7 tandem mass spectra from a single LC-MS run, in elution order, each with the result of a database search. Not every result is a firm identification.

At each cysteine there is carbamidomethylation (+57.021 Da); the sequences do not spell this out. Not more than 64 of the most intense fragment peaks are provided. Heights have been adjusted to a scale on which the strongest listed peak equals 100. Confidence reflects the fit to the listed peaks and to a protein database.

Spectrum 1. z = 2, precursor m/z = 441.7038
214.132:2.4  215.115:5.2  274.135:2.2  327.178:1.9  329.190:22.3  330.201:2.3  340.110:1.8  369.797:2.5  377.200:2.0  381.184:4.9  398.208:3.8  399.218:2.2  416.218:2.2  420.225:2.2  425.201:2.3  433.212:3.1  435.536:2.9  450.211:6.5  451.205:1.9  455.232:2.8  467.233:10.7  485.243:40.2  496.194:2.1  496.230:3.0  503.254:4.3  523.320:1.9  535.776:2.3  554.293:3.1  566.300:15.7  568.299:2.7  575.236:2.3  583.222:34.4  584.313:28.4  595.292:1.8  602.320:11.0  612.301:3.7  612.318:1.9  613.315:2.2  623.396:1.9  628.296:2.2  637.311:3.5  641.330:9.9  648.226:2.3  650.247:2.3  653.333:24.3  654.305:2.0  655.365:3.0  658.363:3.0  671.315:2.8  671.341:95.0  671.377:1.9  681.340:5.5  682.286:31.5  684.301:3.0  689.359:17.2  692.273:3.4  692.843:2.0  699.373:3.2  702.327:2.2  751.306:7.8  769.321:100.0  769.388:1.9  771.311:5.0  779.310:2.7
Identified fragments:
769.321: y7
671.341: y7-H3PO4
485.243: y5-H3PO4
583.222: y5
682.286: y6
584.313: y6-H3PO4
329.190: y3
751.306: y7-H2O
215.115: y2-NH3
398.208: y4-H3PO4
496.194: y4
Assignment: ISVSS[+79.9663]PGR
Confidence in the match: favoured
Alternative assignments: ISVS[+79.9663]SPGR, outside chance
These differ only in where the modification sits.

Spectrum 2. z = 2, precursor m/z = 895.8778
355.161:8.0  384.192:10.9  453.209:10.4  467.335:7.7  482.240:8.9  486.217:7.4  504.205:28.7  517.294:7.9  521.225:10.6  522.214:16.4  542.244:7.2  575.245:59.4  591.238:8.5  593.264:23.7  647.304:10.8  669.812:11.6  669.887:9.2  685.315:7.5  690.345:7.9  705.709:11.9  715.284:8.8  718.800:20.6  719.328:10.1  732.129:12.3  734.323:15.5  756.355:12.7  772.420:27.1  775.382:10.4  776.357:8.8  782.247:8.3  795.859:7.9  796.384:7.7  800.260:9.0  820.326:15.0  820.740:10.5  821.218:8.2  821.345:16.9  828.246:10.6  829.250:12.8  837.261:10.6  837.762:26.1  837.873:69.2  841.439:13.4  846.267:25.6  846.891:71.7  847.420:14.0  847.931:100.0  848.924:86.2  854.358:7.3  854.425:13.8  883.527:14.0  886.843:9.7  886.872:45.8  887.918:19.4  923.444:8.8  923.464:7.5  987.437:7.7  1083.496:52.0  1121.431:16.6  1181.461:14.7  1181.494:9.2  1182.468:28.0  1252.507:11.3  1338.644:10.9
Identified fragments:
846.891: prec-H3PO4 2+
1083.496: y11-H3PO4
886.872: prec-H2O 2+
718.800: y14 2+
522.214: b5-NH3
1181.461: y11
756.355: y8-H3PO4
669.812: y14-H3PO4 2+
1252.507: y12
591.238: y11 2+
355.161: b3
Assignment: QPEPSAPTEGEEAS[+79.9663]GPK
Confidence in the match: favoured
Alternative assignments: QPEPSAPT[+79.9663]EGEEASGPK, outside chance
These differ only in where the modification sits.

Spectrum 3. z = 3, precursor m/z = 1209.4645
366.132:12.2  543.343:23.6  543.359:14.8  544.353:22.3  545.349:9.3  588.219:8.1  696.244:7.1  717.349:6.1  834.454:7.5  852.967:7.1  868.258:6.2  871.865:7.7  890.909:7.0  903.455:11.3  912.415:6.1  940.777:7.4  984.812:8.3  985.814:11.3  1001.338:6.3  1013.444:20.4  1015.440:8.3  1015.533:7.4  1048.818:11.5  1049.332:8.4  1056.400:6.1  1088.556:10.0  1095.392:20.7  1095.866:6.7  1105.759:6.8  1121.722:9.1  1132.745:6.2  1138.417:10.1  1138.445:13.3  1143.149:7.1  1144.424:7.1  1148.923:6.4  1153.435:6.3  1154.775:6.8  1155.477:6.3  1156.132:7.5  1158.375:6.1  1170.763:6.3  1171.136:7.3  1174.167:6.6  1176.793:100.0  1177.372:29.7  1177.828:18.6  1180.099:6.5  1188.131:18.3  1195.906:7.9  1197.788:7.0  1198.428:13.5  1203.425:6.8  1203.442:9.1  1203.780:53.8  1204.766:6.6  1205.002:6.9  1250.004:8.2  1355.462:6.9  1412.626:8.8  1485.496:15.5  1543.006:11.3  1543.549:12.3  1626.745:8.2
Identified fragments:
1176.793: prec-H3PO4 3+
1203.780: prec-NH3 3+
1177.372: b19 2+
543.343: y5
1048.818: b17 2+
1203.442: prec-H2O 3+
1250.004: y21 2+
588.219: b5
940.777: b15 2+
1015.533: y9
696.244: b12-H3PO4 2+
Assignment: VDEEDS[+79.9663]DEESHHDEM[+15.9949]SEQEEELEDDPTVVK
Confidence in the match: favoured
Alternative assignments: VDEEDSDEES[+79.9663]HHDEM[+15.9949]SEQEEELEDDPTVVK, outside chance
These differ only in where the modification sits.

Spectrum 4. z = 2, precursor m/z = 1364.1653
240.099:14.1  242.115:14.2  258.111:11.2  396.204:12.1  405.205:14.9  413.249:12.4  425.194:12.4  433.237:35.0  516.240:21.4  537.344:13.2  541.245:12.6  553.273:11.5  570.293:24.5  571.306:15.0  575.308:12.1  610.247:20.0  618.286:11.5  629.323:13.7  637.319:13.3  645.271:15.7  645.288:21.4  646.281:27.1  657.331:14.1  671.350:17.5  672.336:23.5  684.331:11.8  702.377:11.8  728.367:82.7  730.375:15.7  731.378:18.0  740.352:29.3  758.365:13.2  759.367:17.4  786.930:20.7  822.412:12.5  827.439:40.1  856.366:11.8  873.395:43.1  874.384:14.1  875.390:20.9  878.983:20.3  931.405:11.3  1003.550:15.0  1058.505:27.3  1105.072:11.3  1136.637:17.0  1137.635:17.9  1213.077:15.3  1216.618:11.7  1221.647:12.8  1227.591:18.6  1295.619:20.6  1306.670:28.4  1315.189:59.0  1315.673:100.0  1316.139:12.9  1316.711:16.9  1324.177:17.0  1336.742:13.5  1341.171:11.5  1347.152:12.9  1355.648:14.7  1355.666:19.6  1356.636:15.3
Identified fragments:
728.367: y7
1315.189: prec-H3PO4 2+
873.395: b8
827.439: y8
433.237: y4
740.352: b7-H2O
1058.505: b10
570.293: y5
516.240: b5
645.288: b6
1295.619: b13-H3PO4
878.983: y18-H3PO4 2+
1355.666: prec-NH3 2+
1137.635: y11 iso1
1136.637: y11
1316.711: y13-H2O
730.375: a7
242.115: b3-H2O
657.331: y6
758.365: b7
702.377: y14-H3PO4 2+
856.366: b8-NH3
553.273: y5-NH3
Assignment: STAQQELDGKPAS[+79.9663]PTPVIVASHTANK
Confidence in the match: uncertain
Alternative assignments: STAQQELDGKPASPT[+79.9663]PVIVASHTANK, uncertain
These differ only in where the modification sits.

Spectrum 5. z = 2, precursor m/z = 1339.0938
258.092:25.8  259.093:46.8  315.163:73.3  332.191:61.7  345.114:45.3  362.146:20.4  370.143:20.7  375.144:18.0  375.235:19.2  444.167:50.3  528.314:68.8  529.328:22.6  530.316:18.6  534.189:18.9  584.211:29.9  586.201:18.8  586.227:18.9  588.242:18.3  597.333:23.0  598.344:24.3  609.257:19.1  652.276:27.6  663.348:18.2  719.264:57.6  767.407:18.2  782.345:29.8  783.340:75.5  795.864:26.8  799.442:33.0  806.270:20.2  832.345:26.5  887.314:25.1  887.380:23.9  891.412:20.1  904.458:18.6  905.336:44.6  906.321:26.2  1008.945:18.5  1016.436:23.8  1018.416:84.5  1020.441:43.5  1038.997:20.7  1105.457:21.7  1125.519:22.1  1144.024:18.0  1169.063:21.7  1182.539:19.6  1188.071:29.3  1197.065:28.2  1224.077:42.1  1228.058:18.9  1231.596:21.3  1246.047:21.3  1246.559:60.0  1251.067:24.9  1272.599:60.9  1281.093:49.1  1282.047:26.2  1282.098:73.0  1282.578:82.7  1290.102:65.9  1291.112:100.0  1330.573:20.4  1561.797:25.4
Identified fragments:
1018.416: b10
315.163: y3-NH3
528.314: y5
1290.102: prec-H3PO4 2+
332.191: y3
1272.599: y25-H2O 2+
1246.559: y24 2+ iso1
905.336: b9
1020.441: y9
584.211: b6-H2O
782.345: y7
1197.065: y24-H3PO4 2+
1561.797: y16-H3PO4
887.314: b9-H2O
597.333: y6-H3PO4
1105.457: b11
1246.047: y24 2+
1330.573: prec-NH3 2+
Assignment: DAPCSASSELSGPSTPLHTSS[+79.9663]PVQGK
Confidence in the match: favoured
Alternative assignments: DAPCSASSELSGPSTPLHTS[+79.9663]SPVQGK, outside chance
These differ only in where the modification sits.

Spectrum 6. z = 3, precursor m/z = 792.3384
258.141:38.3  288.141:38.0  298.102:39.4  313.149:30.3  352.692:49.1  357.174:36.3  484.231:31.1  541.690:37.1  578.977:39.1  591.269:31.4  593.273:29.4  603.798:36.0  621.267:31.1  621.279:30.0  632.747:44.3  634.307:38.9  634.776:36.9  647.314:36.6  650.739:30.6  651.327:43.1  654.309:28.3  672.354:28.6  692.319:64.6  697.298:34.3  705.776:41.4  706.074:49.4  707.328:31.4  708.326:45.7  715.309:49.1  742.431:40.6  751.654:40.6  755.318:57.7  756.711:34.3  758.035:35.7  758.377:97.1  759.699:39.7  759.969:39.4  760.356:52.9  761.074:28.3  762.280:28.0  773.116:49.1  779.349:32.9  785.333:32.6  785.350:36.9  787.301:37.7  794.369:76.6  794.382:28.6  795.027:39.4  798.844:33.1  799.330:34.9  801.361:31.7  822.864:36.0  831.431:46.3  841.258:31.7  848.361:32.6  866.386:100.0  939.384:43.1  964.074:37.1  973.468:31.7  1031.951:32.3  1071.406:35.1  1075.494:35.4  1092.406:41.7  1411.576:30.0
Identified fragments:
866.386: y8
692.319: y6
755.318: b14 2+
632.747: b11-H2O 2+
705.776: b13 2+
258.141: SLG internal
647.314: y13 2+
603.798: y12 2+
1075.494: y11-H2O
798.844: b15 2+
779.349: y7
848.361: y8-H2O
591.269: y5
621.279: b12-H3PO4 2+
Assignment: WEDGS[+79.9663]RDGVSLGAVSSTEEASR
Confidence in the match: uncertain
Alternative assignments: WEDGSRDGVS[+79.9663]LGAVSSTEEASR, uncertain
These differ only in where the modification sits.

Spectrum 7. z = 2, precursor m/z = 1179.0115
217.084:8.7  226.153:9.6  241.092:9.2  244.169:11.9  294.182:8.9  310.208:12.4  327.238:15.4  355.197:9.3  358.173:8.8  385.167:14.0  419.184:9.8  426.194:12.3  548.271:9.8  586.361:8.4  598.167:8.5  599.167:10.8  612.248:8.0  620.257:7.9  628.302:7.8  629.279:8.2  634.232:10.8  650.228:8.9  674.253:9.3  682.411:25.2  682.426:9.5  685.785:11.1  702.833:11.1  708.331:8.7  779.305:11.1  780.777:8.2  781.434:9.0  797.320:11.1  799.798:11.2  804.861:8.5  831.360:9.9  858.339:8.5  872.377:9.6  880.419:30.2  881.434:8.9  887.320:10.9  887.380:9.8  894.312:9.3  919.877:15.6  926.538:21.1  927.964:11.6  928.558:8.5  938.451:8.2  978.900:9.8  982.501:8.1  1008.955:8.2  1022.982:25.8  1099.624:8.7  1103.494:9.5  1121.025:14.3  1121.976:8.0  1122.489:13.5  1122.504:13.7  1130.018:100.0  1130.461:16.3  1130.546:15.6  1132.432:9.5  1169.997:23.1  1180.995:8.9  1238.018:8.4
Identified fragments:
1130.018: prec-H3PO4 2+
880.419: y15 2+
682.411: y6
1169.997: prec-H2O 2+
926.538: y8
385.167: b4-H3PO4
244.169: y2
887.380: b16-H3PO4 2+
226.153: y2-H2O
355.197: y3-H2O
598.167: b5
628.302: b6-H3PO4
Assignment: S[+79.9663]ESVDKCMDGNQPFPVLEPK
Confidence in the match: favoured
Alternative assignments: SES[+79.9663]VDKCMDGNQPFPVLEPK, outside chance
These differ only in where the modification sits.

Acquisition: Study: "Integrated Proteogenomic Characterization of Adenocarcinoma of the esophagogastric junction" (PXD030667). Derived from Homo sapiens. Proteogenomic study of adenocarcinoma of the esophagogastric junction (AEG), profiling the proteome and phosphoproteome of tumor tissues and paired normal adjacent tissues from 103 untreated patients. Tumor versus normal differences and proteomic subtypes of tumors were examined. Protease for the digest: trypsin. Acquisition was done on autoflex.